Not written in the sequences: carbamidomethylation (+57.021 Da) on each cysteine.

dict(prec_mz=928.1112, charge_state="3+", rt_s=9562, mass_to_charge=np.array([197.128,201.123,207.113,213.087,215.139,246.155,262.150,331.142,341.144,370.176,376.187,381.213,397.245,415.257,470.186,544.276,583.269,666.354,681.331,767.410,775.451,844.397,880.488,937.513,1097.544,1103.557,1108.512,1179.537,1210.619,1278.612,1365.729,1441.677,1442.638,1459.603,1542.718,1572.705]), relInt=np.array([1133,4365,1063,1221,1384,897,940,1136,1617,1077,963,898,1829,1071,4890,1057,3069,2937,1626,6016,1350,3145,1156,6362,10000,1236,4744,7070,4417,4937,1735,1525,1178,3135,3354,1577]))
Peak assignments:
| m/z | ion |
|---|---|
| 262.150 | y2 +SR |
| 666.354 | y6 |
| 767.410 | y7 +T |
| 880.488 | y8 +I |
| 937.513 | y9 +G |
| 1097.544 | y10 +C |
| 1210.619 | y11 +I |
| 213.087 | b2 +(+26.02)-AD |
| 341.144 | b3 +Q |
| 470.186 | b4 +E |
| 583.269 | b5 +L |
| 1459.603 | b12 |
| 1572.705 | b13 +I |
| 197.128 | int(IT-H2O) |
| 215.139 | int(IT) |
| 331.142 | int(ICG) |
Peptide: (+26.02)-ADQELLM(+15.99)YSHDNIICGITSVAFSR
ID confidence: high, 85%
Competing matches: none
Precursor error: +0.6 ppm | Intensity explained: 53% | Backbone bonds with an ion: 12 of 23 | Protein: Guanine nucleotide-binding protein G(I)/G(S)/G(T) subunit beta-2 (Gnb2, P62880) | Position in protein: 257-280 | Species: Mus musculus | Observed mass: 2781.312 Da

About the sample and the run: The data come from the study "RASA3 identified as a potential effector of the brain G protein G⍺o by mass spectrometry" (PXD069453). The sample is from Mus musculus. Experimental condition: material: whole brain lysate immunoprecipitate; treatment: anti-Gαo IP, GDP; dose: 100 µM nucleotide; extract: gel plug in-gel tryptic digest. Enzyme used for proteolysis: trypsin. The mass spectrometer used for acquisition was Q Exactive Plus.